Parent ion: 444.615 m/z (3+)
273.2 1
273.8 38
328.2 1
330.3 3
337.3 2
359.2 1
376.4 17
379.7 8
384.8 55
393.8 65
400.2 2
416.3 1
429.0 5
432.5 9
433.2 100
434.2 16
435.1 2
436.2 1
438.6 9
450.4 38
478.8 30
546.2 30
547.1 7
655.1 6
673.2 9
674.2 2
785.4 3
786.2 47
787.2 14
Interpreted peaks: -
Plausible peptides: unidentified
Observed mass: 1330.823 Da

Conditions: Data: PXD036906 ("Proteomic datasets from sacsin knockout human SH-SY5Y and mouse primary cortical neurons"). The sample under study is from Mus musculus. Digestion: trypsin. Fragmentation was carried out by CID. The fragment scans are low resolution (about ±0.5 m/z).